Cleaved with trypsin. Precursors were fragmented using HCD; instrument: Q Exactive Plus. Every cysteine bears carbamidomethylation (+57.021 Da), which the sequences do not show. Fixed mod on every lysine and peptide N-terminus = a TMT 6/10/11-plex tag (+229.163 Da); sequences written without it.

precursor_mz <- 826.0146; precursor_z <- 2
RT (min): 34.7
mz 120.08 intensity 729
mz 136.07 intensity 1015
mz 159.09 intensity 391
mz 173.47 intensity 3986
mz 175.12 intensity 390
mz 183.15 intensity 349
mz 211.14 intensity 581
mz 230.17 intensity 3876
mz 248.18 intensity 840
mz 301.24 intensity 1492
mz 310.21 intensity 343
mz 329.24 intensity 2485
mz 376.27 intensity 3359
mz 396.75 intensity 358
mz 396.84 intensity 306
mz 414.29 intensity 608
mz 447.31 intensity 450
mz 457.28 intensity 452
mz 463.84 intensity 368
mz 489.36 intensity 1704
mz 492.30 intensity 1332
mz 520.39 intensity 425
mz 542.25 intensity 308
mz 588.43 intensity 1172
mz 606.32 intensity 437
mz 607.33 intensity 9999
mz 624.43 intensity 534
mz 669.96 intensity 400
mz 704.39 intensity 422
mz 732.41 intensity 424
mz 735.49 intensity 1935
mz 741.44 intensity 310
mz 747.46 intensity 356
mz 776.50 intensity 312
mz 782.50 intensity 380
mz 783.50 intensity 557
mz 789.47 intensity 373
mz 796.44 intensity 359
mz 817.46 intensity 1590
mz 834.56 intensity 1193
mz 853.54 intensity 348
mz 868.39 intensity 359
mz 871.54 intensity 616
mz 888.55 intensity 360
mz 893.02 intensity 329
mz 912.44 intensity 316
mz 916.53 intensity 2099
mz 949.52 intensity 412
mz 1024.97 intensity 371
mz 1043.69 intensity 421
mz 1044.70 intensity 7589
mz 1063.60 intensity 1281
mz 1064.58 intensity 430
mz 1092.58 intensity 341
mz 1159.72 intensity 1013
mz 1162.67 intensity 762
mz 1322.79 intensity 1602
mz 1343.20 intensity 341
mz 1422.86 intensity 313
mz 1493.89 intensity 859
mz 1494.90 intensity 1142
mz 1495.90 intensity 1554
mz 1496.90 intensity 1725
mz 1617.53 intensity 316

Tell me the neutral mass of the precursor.
From (m/z − 1.00728) × 2 we get 1650.015 Da.

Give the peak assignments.
y1 +K (376.27); y2 +L (489.36); y3 +V (588.43); y4 +F (735.49); y5 +V (834.56); y7 +PI (1044.70); y8 +D (1159.72); y9 +Y (1322.79); b1 +V (329.24); b2 +Y (492.30); b3 +D (607.33); b4 +P (704.39); b5 +I (817.46); b6 +V (916.53); b7 +F (1063.60); b8 +V (1162.67); a1 (301.24); a5 (789.47); PI-CO internal (183.15); PI internal (211.14); PIV internal (310.21); PIVF internal (457.28); imm F (120.08); imm Y (136.07); cleaved tag (230.17)

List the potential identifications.
#1 VYDPIVFVLK, confident

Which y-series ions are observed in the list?
y1, y2, y3, y4, y5, y7, y8 and y9.

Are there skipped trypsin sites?
No site was missed.

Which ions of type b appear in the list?
b1, b2, b3, b4, b5, b6, b7 and b8.